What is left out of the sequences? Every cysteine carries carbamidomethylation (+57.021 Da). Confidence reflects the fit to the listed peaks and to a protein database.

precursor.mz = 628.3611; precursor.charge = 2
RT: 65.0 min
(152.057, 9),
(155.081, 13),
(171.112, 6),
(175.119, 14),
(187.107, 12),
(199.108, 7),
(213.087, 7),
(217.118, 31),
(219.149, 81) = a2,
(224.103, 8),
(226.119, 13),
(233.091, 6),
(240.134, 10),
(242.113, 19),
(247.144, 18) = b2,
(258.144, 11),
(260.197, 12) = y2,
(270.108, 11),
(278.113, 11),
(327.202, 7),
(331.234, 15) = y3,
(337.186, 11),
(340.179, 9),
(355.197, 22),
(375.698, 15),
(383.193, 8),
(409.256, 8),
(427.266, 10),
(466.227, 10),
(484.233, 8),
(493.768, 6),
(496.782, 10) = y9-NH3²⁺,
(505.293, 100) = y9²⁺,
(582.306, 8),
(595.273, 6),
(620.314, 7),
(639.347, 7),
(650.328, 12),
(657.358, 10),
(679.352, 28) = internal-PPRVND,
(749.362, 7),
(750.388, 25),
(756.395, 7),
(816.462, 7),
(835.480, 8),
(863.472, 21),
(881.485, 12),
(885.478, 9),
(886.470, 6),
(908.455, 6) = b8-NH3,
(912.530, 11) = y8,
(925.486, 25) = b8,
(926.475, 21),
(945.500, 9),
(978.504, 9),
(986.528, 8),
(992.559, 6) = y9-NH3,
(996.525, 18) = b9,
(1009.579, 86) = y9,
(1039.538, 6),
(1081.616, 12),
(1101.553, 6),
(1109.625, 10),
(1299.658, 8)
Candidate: FVPPRVNDALK
Certainty: secure
Modifications: none
Formula: C58H94N16O15
Matched intensity: 43%
Protein match: Phosphopantetheine adenylyltransferase (coaD, Q5LRC9)
Residues: 149-159
Protein's organism: Ruegeria pomeroyi
Order not shown by the fragments: F1-V2, P4-D8, L10-K11

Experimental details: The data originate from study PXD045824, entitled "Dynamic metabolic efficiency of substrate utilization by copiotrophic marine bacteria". The study's record names Alteromonas macleodii and Ruegeria pomeroyi DSS-3. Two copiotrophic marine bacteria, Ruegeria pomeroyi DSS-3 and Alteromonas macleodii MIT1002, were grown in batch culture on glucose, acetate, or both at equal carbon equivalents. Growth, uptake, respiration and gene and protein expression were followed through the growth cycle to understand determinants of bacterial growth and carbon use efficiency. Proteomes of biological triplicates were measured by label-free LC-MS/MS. Conditions of this sample: strain: DSS-3; material: cells; medium: glucose + acetate. Digested with trypsin. Mass spectrometer: Orbitrap Fusion.